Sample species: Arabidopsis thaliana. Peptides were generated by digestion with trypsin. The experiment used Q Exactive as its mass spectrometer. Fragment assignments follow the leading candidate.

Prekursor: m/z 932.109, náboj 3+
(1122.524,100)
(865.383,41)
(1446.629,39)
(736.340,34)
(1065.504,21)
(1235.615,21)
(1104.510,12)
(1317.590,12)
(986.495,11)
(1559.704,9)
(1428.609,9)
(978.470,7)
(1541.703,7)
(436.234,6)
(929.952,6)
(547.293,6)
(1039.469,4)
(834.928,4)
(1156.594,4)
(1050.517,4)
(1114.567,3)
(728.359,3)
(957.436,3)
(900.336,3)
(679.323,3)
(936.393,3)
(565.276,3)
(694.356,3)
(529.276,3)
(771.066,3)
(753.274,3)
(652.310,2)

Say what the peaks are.
y11 (1122.524) | y8 (865.383) | b14 (1446.629) | y7 (736.340) | y10 (1065.504) | y12 (1235.615) | y11-18 (1104.510) | b13 (1317.590) | b15 (1559.704) | b14-18 (1428.609) | y9 (978.470) | b15-18 (1541.703) | y4 (436.234) | b6 (547.293) | y6 (679.323) | y5 (565.276) | b7 (694.356) | b6-18 (529.276)

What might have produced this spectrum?
1. FVGSGVFGSNSYDELIGSLEGNEGFGR - 0.99

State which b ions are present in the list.
b6, b7, b13, b14 and b15.

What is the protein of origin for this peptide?
Alpha-glucan phosphorylase 1 (PHS1, Q9LIB2), residues 870 to 896; the same sequence is also encoded elsewhere (other genes: 3).